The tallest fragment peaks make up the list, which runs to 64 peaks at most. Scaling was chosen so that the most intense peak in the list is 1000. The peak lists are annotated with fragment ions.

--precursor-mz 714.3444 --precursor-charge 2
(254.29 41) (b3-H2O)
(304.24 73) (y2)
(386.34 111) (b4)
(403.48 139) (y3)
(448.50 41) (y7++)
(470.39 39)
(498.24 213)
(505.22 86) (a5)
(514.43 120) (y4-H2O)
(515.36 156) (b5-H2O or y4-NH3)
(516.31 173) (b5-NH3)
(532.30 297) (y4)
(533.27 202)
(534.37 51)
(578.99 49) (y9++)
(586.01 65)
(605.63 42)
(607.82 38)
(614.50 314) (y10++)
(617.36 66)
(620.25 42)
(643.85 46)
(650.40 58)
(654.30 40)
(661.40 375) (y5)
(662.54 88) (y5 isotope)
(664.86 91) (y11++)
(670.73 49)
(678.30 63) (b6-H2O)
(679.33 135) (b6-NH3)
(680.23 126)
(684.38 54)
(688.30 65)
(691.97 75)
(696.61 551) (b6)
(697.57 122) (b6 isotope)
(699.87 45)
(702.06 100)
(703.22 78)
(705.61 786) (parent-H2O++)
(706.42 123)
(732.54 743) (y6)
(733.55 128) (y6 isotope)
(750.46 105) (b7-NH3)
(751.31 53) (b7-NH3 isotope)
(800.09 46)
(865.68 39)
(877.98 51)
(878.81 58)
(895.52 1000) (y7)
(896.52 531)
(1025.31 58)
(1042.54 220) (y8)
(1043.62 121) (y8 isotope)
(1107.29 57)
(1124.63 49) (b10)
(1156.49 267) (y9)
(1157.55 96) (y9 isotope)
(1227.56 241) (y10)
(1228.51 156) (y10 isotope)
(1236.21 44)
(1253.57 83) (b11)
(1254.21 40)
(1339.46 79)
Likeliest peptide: VTANFYAEEVER
Estimated confidence: high
Chemical formula: C63H94N16O22
Monoisotopic mass: 1426.6729 Da

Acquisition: Seven gut bacterial species were grown in YCFA medium with wheat straw fiber or fructose as single cultures, pairwise cultures and four-member consortia to test how community partners reshape each species' proteome. Cell pellets and culture supernatants were profiled by GeLC-MS/MS or fractionated shotgun proteomics. Proteins were cut into peptides with trypsin. Spectra were acquired by CID fragmentation. Fragment tolerance: 0.5 m/z.